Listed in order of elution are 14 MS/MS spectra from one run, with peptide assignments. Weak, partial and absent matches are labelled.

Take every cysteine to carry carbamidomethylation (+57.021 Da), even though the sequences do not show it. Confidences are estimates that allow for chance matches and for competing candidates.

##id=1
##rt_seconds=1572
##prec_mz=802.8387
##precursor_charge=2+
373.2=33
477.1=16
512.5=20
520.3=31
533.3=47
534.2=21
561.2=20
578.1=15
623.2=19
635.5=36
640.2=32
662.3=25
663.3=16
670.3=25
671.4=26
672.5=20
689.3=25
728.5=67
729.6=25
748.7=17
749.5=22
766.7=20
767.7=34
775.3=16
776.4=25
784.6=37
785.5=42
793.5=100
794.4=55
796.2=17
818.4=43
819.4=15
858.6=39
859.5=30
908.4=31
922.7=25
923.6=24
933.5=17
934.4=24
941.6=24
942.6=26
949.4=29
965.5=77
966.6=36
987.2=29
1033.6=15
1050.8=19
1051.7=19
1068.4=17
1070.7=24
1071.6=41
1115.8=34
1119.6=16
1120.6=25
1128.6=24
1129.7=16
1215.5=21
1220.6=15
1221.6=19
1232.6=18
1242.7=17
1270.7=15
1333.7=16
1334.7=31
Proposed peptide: CSN[Deamidated]NYGPYQFPEK (confidence 80%); or CSNN[Deamidated]YGPYQFPEK (confidence 15%)
Localization is not certain.
Peak assignments for the first candidate:
373.2	y3
477.1	b4
520.3	y4
623.2	b5-NH3
640.2	b5
776.4	b7-H2O
793.5	precursor-H2O++
908.4	y7
965.5	y8
966.6	y8 isotope
1068.4	b9-NH3
1128.6	y9
1129.7	y9 isotope
1215.5	b10-NH3
1232.6	b10
1242.7	y10

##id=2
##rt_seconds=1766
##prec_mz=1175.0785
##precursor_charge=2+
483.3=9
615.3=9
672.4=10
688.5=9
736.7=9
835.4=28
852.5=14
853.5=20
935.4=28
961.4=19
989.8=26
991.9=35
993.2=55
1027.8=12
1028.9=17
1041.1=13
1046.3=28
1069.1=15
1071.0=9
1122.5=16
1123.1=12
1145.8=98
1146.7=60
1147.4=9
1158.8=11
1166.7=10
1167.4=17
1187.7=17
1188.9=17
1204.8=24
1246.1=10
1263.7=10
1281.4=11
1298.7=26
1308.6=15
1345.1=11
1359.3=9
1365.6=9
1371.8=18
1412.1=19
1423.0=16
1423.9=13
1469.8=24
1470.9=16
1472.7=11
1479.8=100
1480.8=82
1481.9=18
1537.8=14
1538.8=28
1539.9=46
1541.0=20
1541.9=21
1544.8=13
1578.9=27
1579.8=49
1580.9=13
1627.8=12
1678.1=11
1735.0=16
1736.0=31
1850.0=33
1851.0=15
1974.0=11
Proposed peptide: SGNIGAN[Deamidated]GVVGGGYPLSCGAALTQK (confidence 95%)
Peak assignments:
483.3	b6-NH3
615.3	b7
672.4	b8
688.5	y7
852.5	b10-H2O
853.5	b10-NH3
935.4	y9
989.8	y21++
1046.3	y22++
1145.8	y11
1146.7	y11 isotope
1187.7	b14-NH3
1204.8	b14
1365.6	y13
1479.8	y15
1480.8	y15 isotope
1578.9	y16
1678.1	y17
1735.0	y18
1850.0	y19
1851.0	y19 isotope
1974.0	b22

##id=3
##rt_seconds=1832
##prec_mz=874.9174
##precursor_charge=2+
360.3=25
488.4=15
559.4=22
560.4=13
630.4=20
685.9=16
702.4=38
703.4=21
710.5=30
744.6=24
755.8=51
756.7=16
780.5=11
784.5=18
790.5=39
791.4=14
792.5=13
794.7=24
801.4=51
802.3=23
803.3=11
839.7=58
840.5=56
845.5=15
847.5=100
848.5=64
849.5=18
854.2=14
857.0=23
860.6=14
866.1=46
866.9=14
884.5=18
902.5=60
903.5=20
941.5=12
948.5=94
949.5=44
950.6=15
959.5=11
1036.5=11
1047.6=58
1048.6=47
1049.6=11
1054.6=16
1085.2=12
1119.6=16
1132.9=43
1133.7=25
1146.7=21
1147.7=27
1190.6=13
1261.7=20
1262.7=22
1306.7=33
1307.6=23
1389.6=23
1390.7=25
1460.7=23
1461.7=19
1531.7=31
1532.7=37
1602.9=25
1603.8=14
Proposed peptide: N[Deamidated]DVICVVTGCAAQAAAK (confidence 98%)
Peak assignments:
360.3	y4
488.4	y5
559.4	y6
630.4	y7
702.4	b6
703.4	b6 isotope
710.5	y14++
784.5	b7-NH3
790.5	y8
791.4	y8 isotope
801.4	b7
802.3	b7 isotope
847.5	y9
848.5	y9 isotope
866.1	precursor-H2O++
884.5	b8-H2O
902.5	b8
903.5	b8 isotope
941.5	b9-H2O
948.5	y10
949.5	y10 isotope
959.5	b9
1047.6	y11
1048.6	y11 isotope
1119.6	b10
1146.7	y12
1190.6	b11
1261.7	b12
1306.7	y13
1307.6	y13 isotope
1389.6	b13
1460.7	b14
1461.7	b14 isotope
1531.7	b15
1532.7	b15 isotope
1602.9	b16
1603.8	b16 isotope

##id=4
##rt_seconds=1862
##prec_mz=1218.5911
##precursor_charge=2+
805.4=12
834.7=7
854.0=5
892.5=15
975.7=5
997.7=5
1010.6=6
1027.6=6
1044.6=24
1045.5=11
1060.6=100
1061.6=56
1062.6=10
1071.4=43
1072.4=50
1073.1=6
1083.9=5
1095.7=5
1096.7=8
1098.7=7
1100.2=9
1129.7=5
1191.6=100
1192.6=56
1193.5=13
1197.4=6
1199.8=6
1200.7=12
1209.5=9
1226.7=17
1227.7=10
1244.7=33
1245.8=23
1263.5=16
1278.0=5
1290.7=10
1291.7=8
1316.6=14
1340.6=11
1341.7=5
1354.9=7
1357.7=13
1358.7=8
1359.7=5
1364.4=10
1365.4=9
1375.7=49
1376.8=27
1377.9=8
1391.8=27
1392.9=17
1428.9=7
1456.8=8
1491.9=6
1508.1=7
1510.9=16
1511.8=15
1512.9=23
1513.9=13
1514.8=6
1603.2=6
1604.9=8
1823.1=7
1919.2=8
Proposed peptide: MLLQQGCNVTVMPASSTVDDIR at M+1 (confidence 90%)
Peak assignments:
805.4	y7
892.5	y8
975.7	y18++
1027.6	b9-NH3
1044.6	b9
1045.5	b9 isotope
1060.6	y10
1061.6	y10 isotope
1191.6	y11
1192.6	y11 isotope
1226.7	b11-H2O
1227.7	b11-H2O isotope
1244.7	b11
1245.8	b11 isotope
1290.7	y12
1291.7	y12 isotope
1357.7	b12-H2O
1375.7	b12
1376.8	b12 isotope
1391.8	y13
1392.9	y13 isotope
1604.9	y15

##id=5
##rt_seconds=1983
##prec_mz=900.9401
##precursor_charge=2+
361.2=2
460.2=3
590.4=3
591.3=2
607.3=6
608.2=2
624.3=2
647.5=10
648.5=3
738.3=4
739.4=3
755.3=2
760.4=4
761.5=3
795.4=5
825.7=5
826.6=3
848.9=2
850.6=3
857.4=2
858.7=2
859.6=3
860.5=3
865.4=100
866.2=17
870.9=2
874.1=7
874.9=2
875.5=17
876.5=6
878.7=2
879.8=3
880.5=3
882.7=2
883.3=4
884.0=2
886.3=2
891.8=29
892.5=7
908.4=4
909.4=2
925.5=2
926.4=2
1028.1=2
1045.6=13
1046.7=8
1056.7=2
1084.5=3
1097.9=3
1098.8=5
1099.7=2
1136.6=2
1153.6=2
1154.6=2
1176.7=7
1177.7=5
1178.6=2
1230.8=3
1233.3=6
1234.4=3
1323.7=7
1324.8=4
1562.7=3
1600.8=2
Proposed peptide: QANYFMGIDLGTQSVR at M+1 (confidence 99%)
Peak assignments:
361.2	y3
460.2	b4-NH3
590.4	y5
607.3	b5-NH3
608.2	b5-NH3 isotope
624.3	b5
647.5	y6
648.5	y6 isotope
738.3	b6-NH3
755.3	b6
760.4	y7
795.4	b7-NH3
875.5	y8
876.5	y8 isotope
891.8	precursor-H2O++
908.4	b8-NH3
909.4	b8-NH3 isotope
925.5	b8
1045.6	y10
1046.7	y10 isotope
1136.6	b10-NH3
1153.6	b10
1176.7	y11
1177.7	y11 isotope
1323.7	y12
1324.8	y12 isotope
1600.8	y14

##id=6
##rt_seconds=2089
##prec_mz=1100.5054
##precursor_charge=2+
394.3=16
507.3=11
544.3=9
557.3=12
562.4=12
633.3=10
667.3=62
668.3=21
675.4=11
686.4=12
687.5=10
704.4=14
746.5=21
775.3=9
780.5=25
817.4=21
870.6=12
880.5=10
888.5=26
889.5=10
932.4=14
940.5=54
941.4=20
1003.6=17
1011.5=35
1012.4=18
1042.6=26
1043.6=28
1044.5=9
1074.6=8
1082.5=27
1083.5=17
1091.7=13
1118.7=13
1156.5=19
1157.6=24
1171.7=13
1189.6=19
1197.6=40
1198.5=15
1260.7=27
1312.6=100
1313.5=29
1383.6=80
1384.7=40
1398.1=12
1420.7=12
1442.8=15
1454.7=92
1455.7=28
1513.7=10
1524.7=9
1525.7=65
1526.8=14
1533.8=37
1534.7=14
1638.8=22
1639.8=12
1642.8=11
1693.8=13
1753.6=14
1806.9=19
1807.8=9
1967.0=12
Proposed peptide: IGYLDLAAAN[Deamidated]DAACICLCSK (confidence 99%)
Peak assignments:
394.3	y3
507.3	y4
544.3	b5-H2O
562.4	b5
667.3	y5
668.3	y5 isotope
675.4	b6
746.5	b7
780.5	y6
817.4	b8
870.6	b9-H2O
888.5	b9
889.5	b9 isotope
940.5	y7
941.4	y7 isotope
1003.6	b10
1011.5	y8
1012.4	y8 isotope
1082.5	y9
1083.5	y9 isotope
1091.7	precursor-H2O++
1118.7	b11
1189.6	b12
1197.6	y10
1198.5	y10 isotope
1260.7	b13
1312.6	y11
1313.5	y11 isotope
1383.6	y12
1384.7	y12 isotope
1420.7	b14
1454.7	y13
1455.7	y13 isotope
1525.7	y14
1526.8	y14 isotope
1533.8	b15
1534.7	b15 isotope
1638.8	y15
1639.8	y15 isotope
1693.8	b16
1806.9	b17
1807.8	b17 isotope
1967.0	b18

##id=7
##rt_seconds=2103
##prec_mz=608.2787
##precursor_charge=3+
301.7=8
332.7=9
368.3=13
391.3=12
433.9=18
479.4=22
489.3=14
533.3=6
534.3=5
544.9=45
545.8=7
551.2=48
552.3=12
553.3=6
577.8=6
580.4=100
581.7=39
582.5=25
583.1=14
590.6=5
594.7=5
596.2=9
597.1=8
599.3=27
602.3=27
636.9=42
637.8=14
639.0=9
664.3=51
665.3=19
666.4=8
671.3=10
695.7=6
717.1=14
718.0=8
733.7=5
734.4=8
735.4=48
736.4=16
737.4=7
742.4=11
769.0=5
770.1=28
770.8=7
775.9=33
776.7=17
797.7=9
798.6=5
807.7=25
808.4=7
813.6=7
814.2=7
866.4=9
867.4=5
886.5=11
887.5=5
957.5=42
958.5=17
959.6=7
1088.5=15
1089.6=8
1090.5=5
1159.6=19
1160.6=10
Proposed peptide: AN[Deamidated]GIASLEEAMAICDEK (confidence 85%); or something else (confidence 15%)
Peak assignments:
332.7	y5++
368.3	y6++
391.3	y3
433.9	y7++
479.4	b10++
544.9	b11++
551.2	y4
552.3	y4 isotope
580.4	b12++
602.3	precursor-H2O+++
636.9	b13++
664.3	y5
665.3	y5 isotope
717.1	b14++
733.7	y13++
735.4	y6
736.4	y6 isotope
866.4	y7
886.5	b9
887.5	b9 isotope
957.5	b10
958.5	b10 isotope
1088.5	b11
1089.6	b11 isotope
1159.6	b12
1160.6	b12 isotope

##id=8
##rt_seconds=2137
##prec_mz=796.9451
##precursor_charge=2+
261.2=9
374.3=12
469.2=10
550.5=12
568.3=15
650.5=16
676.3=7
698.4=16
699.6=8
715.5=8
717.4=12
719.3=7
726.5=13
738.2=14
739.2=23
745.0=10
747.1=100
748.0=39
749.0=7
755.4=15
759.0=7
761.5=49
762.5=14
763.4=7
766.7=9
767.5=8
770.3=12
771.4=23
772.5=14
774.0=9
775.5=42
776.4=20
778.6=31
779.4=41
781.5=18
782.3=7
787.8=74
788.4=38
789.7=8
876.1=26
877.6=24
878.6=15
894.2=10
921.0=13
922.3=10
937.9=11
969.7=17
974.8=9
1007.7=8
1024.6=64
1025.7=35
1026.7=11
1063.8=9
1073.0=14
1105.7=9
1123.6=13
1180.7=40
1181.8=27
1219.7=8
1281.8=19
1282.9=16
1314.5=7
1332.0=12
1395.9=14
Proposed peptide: VPNTGVFVQYLLNK at M+1 (confidence 99%)
Peak assignments:
261.2	y2
374.3	y3
469.2	b5
550.5	b6-H2O
568.3	b6
650.5	y5
698.4	b7-NH3 or y12++
715.5	b7
747.1	y13++
778.6	y6
787.8	precursor-H2O++
877.6	y7
878.6	y7 isotope
1007.7	y8-NH3
1024.6	y8
1025.7	y8 isotope
1105.7	b10
1123.6	y9
1180.7	y10
1181.8	y10 isotope
1281.8	y11
1282.9	y11 isotope
1395.9	y12

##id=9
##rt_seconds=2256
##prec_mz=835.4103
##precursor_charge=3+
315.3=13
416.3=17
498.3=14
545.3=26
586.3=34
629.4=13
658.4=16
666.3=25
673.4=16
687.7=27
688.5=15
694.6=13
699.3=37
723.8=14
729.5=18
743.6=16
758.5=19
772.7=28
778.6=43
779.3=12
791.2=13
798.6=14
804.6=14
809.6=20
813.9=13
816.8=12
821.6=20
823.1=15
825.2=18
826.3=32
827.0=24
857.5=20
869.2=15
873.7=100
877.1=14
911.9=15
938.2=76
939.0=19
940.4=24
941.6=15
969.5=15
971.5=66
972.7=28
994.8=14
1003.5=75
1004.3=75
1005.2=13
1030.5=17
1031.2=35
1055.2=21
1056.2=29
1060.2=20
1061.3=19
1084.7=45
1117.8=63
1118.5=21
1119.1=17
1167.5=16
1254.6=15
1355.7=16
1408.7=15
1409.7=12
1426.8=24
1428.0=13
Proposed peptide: GLVDLMEGEITAESQEHAGTIFR at M+1 (confidence 90%)
Peak assignments:
498.3	b5
629.4	b6
673.4	y12++
723.8	y13++ or b14++
758.5	b7
778.6	y21+++ or b15-H2O++
873.7	y16++
938.2	y17++
1003.5	y18++
1060.2	y19++
1117.8	y20++
1167.5	y21++

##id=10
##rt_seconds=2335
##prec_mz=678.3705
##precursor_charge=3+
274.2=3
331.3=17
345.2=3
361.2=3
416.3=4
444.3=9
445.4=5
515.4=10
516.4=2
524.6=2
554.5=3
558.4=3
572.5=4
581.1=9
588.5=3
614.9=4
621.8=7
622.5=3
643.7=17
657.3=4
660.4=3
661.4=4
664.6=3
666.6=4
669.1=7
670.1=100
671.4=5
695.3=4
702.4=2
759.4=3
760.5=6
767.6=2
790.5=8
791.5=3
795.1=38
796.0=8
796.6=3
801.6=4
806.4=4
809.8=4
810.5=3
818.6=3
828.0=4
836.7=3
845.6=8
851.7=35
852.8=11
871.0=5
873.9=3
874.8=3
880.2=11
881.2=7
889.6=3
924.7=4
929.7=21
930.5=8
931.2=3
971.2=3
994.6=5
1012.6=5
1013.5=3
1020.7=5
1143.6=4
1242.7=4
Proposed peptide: LAVIGDQDSIMVFQALGVR at M+1 (confidence 99%)
Peak assignments:
274.2	y2
331.3	y3
444.3	y4
515.4	y5
516.4	y5 isotope
572.5	b11++
621.8	b12++
759.4	b14++
790.5	y7
791.5	y7 isotope
795.1	b15++
818.6	y15++
851.7	b16++
880.2	b17++
889.6	y8
924.7	y17++
929.7	b18++
1012.6	b10
1013.5	b10 isotope
1020.7	y9
1143.6	b11
1242.7	b12

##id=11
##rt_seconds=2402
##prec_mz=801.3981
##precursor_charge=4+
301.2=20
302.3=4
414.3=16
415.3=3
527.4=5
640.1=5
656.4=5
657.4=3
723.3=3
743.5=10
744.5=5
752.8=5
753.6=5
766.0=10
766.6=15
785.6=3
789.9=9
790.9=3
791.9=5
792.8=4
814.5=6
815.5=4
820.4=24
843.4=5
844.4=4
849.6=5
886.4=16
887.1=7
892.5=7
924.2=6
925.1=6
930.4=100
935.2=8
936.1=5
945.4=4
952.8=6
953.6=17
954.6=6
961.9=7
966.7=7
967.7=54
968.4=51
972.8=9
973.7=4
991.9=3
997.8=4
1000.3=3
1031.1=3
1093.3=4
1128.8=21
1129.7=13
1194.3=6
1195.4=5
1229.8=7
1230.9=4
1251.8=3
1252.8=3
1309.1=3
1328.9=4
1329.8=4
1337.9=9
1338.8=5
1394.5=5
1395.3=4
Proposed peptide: DGIIQEALIETIGCSGMTHSAAMASEILPGK at M+2 (confidence 98%)
Peak assignments:
301.2	y3
414.3	y4
415.3	y4 isotope
743.5	y7
744.5	y7 isotope
814.5	y8
815.5	y8 isotope
820.4	b16-H2O++
935.2	y27+++
953.6	b9
954.6	b9 isotope
972.8	y28+++
1093.3	b21++
1128.8	b22++
1194.3	b23++
1229.8	b24++
1337.9	y26++ or b26++

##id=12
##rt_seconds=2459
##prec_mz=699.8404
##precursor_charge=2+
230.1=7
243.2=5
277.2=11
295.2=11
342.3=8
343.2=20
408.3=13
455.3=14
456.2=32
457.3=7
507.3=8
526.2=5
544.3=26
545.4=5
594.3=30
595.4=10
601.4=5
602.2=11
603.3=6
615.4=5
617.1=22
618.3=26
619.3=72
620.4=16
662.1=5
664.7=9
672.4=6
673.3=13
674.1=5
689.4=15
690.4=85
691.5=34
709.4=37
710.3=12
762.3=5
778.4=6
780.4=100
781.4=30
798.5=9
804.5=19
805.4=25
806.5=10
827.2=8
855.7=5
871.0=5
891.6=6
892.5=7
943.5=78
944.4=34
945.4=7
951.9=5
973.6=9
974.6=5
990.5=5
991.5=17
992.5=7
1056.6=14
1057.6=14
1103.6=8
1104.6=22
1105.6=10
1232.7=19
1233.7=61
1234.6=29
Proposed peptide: NN[Deamidated]ILYADSVLEF (confidence 50%); or N[Deamidated]NILYADSVLEF (confidence 45%)
Localization is not certain.
Peak assignments for the first candidate:
230.1	b2
277.2	y2-H2O
295.2	y2
343.2	b3
408.3	y3
456.2	b4
457.3	b4 isotope
507.3	y4
594.3	y5
595.4	y5 isotope
601.4	b5-H2O
602.2	b5-NH3
603.3	b5-NH3 isotope
619.3	b5
620.4	b5 isotope
672.4	b6-H2O
673.3	b6-NH3
690.4	b6
709.4	y6
710.3	y6 isotope
762.3	y7-H2O
780.4	y7
781.4	y7 isotope
805.4	b7
806.5	b7 isotope
892.5	b8
943.5	y8
944.4	y8 isotope
973.6	b9-H2O
991.5	b9
992.5	b9 isotope
1056.6	y9
1104.6	b10
1105.6	b10 isotope
1233.7	b11
1234.6	b11 isotope

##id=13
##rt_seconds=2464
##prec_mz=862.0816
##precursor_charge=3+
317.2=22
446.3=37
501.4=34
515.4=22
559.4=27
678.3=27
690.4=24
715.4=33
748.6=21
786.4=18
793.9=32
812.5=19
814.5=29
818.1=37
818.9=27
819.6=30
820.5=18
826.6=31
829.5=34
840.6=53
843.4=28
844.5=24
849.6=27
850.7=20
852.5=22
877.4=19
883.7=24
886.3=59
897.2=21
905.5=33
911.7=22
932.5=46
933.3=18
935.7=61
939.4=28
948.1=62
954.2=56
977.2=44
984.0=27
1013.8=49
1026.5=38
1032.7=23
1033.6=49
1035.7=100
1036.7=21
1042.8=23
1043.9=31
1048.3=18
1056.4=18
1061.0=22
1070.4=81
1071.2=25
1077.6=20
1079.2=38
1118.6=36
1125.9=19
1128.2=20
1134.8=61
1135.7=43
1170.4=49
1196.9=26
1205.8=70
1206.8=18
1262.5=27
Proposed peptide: NESAIYNLGN[Deamidated]GQGFSVLEMIEAAR (confidence 80%); or NESAIYNLGNGQ[Deamidated]GFSVLEMIEAAR (confidence 10%)
Localization is not certain.
Peak assignments for the first candidate:
317.2	y3
446.3	y4
515.4	b5
559.4	y5
678.3	b6
690.4	y6
818.1	b16-H2O++
819.6	y7
820.5	y7 isotope
840.6	y16++
883.7	b17++
897.2	y17++
905.5	b8
932.5	y8
933.3	y8 isotope
948.1	b18++
954.2	y18++
1013.8	b19++
1035.7	y19++
1070.4	b20++
1077.6	b10
1118.6	y10
1134.8	b21++
1170.4	b22++
1196.9	b23-H2O++
1205.8	b23++
1262.5	b12

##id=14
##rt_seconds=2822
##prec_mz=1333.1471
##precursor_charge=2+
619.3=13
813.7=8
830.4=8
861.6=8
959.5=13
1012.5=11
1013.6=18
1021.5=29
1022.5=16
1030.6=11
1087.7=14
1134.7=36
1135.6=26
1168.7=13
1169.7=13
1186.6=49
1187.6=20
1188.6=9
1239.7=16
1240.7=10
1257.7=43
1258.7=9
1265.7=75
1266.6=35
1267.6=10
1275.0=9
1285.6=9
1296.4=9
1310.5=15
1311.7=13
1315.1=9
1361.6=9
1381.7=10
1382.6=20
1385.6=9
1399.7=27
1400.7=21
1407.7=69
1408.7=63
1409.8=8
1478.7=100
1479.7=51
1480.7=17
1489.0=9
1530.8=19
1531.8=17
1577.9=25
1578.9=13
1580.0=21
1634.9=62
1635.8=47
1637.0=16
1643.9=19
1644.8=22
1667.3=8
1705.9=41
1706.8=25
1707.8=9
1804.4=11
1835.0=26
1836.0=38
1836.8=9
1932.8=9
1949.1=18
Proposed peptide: TNMLADALEAGVAAAMLCEIIQACK at M+1 (confidence 99%)
Peak assignments:
619.3	y5
830.4	b8
861.6	y7
959.5	b9
1012.5	b10-H2O
1013.6	b10-NH3
1021.5	y8
1022.5	y8 isotope
1030.6	b10
1134.7	y9
1135.6	y9 isotope
1169.7	b12-NH3
1186.6	b12
1187.6	b12 isotope
1239.7	b13-H2O
1240.7	b13-H2O isotope
1257.7	b13
1258.7	b13 isotope
1265.7	y10
1266.6	y10 isotope
1381.7	b15-H2O
1382.6	b15-NH3
1399.7	b15
1400.7	b15 isotope
1407.7	y12
1408.7	y12 isotope
1478.7	y13
1479.7	y13 isotope
1530.8	b16
1531.8	b16 isotope
1577.9	y14
1578.9	y14 isotope
1634.9	y15
1635.8	y15 isotope
1643.9	b17
1644.8	b17 isotope
1705.9	y16
1706.8	y16 isotope
1835.0	y17
1932.8	b19

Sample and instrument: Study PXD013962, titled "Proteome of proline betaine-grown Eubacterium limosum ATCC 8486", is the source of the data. The origin of the sample is Eubacterium limosum. The study asks which enzymes let the human gut acetogen Eubacterium limosum demethylate proline betaine to N-methyl proline. Cells grown on defined medium with proline betaine were profiled by proteomics, and the proteomes were compared with lactate-grown cells to find the proline betaine:tetrahydrofolate methyltransferase system. Experimental condition: strain: ATCC 8486; material: cells; medium: defined medium with 50 mM proline betaine; treatment: growth substrate proline betaine. Digestion: trypsin. Mass spectrometer: Orbitrap Fusion. Fragment tolerance: 0.5 m/z.